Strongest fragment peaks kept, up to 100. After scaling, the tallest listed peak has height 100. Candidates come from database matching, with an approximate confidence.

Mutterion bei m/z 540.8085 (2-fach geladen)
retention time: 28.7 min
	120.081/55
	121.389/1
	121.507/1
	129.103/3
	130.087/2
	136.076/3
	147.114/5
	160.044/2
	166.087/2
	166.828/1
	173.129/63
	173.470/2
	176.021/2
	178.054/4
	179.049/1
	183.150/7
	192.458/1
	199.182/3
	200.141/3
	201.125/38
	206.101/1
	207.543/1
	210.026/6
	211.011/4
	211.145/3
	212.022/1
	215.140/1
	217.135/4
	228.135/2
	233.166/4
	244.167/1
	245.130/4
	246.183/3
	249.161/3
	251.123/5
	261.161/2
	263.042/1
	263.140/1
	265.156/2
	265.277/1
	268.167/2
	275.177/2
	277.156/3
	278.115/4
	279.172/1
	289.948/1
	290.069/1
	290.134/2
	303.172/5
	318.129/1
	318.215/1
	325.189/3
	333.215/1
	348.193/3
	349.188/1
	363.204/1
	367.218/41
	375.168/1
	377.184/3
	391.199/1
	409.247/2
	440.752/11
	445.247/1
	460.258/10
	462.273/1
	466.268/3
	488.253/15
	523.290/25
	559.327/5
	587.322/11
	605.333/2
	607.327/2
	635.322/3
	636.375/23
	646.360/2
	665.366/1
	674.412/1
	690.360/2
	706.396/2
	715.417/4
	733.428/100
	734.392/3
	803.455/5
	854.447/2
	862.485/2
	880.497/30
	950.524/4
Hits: {"SLFPLGGYVK": "99%"}
Modified residues: none
Monoisotopic mass: 1079.6015 Da
Precursor mass error: +0.8 ppm
Bonds covered: 8 of 9
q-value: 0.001
Observed mass: 1079.602 Da
Peptide ends: one end was not made by the enzyme
Assignments:
m/z 147.114: y1
m/z 246.183: y2
m/z 409.247: y3
m/z 466.268: y4
m/z 523.290: y5
m/z 636.375: y6
m/z 733.428: y7
m/z 367.218: y7^2
m/z 880.497: y8
m/z 440.752: y8^2
m/z 201.125: b2
m/z 348.193: b3
m/z 445.247: b4
m/z 129.103: y1-H2O
m/z 130.087: y1-NH3
m/z 173.129: a2
m/z 183.150: PL-CO internal
m/z 211.145: PL internal
m/z 217.135: FP-CO internal
m/z 228.135: LGG internal
m/z 233.166: LF-CO internal
m/z 245.130: FP internal
m/z 261.161: LF internal
m/z 263.140: YV internal
m/z 268.167: PLG internal
m/z 278.115: GGY internal
m/z 325.189: PLGG internal
m/z 377.184: GGYV internal
m/z 391.199: LGGY internal
m/z 488.253: PLGGY internal
m/z 587.322: PLGGYV internal
m/z 120.081: immonium F
m/z 136.076: immonium Y

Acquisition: Species of origin: Candidatus Kuenenia stuttgartensis. Experimental condition: run type: fraction series; strain: CSTR1; material: cell extract; extract: size exclusion fraction F3 (0.5 mL); fraction: F3. Digested with trypsin. Instrument = Orbitrap Fusion; fragmentation = HCD.